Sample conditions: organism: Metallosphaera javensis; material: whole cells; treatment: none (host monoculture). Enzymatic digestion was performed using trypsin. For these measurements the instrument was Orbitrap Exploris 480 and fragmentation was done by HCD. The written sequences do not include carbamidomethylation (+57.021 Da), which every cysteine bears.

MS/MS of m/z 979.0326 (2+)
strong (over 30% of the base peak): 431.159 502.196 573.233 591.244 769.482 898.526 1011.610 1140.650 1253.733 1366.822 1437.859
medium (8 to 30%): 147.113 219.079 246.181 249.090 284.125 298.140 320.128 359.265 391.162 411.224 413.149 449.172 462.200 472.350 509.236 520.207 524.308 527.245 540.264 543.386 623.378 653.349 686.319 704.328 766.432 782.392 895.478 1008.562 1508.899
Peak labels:
y(11)	1253.73
y(7)	769.48
y(10)	1140.65
b(6)-H2O	573.23
b(5)-H2O	502.20
y(12)	1366.82
b(4)-H2O	431.16
b(6)	591.24
y(9)	1011.61
y(13)	1437.86
y(8)	898.53
internal PEAI	411.22
internal PEA	298.14
internal PEAII	524.31
b(5)	520.21
internal ATM(ox)A	391.16
y(3)	359.27
b(7)	704.33
internal ATM(ox)	320.13
b(7)-H2O	686.32
internal M(ox)A	219.08
internal TM(ox)	249.09
y(14)	1508.90
b(6)-CH4SO	527.25
y(5)	543.39
y(4)	472.35
b(3)-H2O	284.13
internal PEAIIV	623.38
y(2)	246.18
y(1)	147.11
b(4)	449.17
Proposed sequence: EATM(ox)AAILELEPEAIIVK, probability 0.99
Modifications: oxidation on M4
Formula: C87H149N19O29S
Calculated mass: 1956.0489 Da
Explained intensity: 86%
Observed mass: 1956.051 Da
Order taken from the database: E1-M4, P12-E13